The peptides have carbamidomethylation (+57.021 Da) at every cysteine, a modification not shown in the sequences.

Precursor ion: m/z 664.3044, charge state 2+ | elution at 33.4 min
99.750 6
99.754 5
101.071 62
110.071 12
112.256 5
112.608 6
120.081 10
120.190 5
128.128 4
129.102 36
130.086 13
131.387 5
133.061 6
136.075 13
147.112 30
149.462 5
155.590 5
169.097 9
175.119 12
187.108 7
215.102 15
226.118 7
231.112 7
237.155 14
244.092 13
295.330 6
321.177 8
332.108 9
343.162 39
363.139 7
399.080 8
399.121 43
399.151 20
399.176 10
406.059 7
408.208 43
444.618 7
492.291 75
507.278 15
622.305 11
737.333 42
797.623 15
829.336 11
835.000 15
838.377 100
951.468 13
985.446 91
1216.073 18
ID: VDQFTDDVSSSK
Assignment confidence: 0.99
Alternatives: -
Elemental formula: C55H86N14O24; Matched intensity: 59%; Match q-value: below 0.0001; Measured neutral mass: 1326.594 Da
Peak labels: y(1) at 147.112, y(3) at 321.177, y(4) at 408.208, y(5) at 507.278, y(6) at 622.305, y(7) at 737.333, y(8) at 838.377, y(9) at 985.446, b(2) at 215.102, b(3) at 343.162, y(1)-H2O at 129.102, y(1)-NH3 at 130.086, a(2) at 187.108, int DQ at 244.092, int TDD at 332.108, Q immonium at 101.071, F immonium at 120.081

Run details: The sample material stems from Schistosoma mansoni. Conditions of this sample: material: esophageal fragment of adult worm; time: adult, 45 days after mouse infection. The protein sample was treated with trypsin for digestion. Acquisition was done on Q Exactive HF.